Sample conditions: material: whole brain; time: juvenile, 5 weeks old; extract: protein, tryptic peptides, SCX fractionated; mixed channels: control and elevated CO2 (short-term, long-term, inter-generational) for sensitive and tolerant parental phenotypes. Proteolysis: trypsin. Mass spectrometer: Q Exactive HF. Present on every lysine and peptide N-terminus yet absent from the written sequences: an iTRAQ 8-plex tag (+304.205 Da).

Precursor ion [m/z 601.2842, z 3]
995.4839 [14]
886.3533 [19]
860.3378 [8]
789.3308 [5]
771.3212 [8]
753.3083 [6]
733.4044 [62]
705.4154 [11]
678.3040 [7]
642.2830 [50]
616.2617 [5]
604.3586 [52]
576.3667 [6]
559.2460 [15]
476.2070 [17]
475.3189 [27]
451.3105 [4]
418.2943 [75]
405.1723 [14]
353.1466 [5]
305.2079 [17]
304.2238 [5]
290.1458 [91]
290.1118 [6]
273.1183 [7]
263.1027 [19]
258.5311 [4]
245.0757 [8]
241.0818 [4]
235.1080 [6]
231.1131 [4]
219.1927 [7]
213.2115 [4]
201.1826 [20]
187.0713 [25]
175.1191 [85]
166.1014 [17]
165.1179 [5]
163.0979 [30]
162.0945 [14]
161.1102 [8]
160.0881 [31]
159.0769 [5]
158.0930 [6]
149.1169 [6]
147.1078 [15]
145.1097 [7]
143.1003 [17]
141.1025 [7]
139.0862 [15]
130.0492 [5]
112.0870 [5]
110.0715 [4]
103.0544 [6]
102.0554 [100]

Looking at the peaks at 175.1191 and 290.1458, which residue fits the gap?
The residue mass of aspartate (D) is 115.0269, which matches the gap of 115.0267.

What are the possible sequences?
#1 LGEEFDETTADDR (prob. 99%)

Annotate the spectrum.
imm E (102.06); imm R-NH3 (112.09); y(1)-NH3 (158.09); GE-CO internal (159.08); y(1) (175.12); GE internal (187.07); FD-CO internal (235.11); DE internal (245.08); FD internal (263.10); y(2)-NH3 (273.12); y(2) (290.15); y(3) (405.17); b(1) (418.29); b(2) (475.32); y(4) (476.21); y(5)-H2O (559.25); a(3) (576.37); b(3) (604.36); y(6) (678.30); b(4) (733.40); y(7)-H2O (789.33); b(6) (995.48)

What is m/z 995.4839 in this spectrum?
The annotation at m/z 995.4839 is b(6), which stands for the first 6 residues (LGEEFD), charge 1+.

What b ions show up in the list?
b1, b2, b3, b4 and b6.

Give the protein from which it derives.
Cellular retinoic acid-binding protein 1 (A0A3Q1GU70), residues 77 to 89; number of other genes with the same peptide: 2.